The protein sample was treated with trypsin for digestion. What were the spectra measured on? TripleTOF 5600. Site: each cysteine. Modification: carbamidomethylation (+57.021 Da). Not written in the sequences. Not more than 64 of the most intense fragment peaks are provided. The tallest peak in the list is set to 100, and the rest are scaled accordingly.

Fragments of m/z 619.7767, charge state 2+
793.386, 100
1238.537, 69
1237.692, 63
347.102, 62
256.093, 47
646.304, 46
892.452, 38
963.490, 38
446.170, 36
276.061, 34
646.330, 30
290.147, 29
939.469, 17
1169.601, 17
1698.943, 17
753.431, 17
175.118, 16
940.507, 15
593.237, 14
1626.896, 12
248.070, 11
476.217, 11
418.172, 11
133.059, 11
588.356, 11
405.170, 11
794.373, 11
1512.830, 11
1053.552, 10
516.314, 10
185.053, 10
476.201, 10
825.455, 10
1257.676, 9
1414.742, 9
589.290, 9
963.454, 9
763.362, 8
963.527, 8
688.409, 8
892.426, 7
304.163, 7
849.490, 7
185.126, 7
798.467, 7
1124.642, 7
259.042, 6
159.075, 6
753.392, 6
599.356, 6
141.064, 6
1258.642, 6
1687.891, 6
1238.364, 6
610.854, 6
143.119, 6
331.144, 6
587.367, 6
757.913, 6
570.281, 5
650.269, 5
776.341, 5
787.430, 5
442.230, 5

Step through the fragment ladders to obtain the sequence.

With a charge of 2+, the precursor at m/z 619.7767 amounts to 1237.539 Da as a neutral molecule.

From the C-terminus, the y series, with water plus one proton (19.018) as its origin:
y1 175.118: +156.100 = R
y2 290.147: +115.029 = D
y3 405.170: +115.023 = D
y4 476.217: +71.047 = A
y5 589.290: +113.073 = L/I
y6 646.304: +57.014 = G
y7 793.386: +147.082 = F
y8 892.452: +99.066 = V
y9 963.490: +71.038 = A
Between the last y ion and the whole peptide (MH+): 275.06 = possibly C(+57.02) + D (order not shown)

Beginning at a proton (1.007), read the b ions from the N-terminus:
b2 276.061: +275.054 = possibly C(+57.02) + D (order not shown)
b3 347.102: +71.041 = A
b4 446.170: +99.068 = V
b5 593.237: +147.067 = F
b6 650.269: +57.032 = G

That gives <275.054>AVFGLADDR; these steps do not settle the rest. L stands for leucine or isoleucine, which have the same mass.

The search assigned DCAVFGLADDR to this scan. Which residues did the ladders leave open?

Gap 275.054 -> DC[Carbamidomethyl] (275.058)
Its calculated mass is 1237.540 Da, and the precursor gives 1237.539.

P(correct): 0.99
Interpreted peaks: {"175.118": "y1", "290.147": "y2", "405.170": "y3", "476.217": "y4", "589.290": "y5", "646.304": "y6", "793.386": "y7", "892.452": "y8", "963.490": "y9", "276.061": "b2", "347.102": "b3", "446.170": "b4", "593.237": "b5", "650.269": "b6", "248.070": "a2", "418.172": "a4", "1238.537": "prec", "185.126": "internal LA", "304.163": "internal VFG", "331.144": "internal CAV"}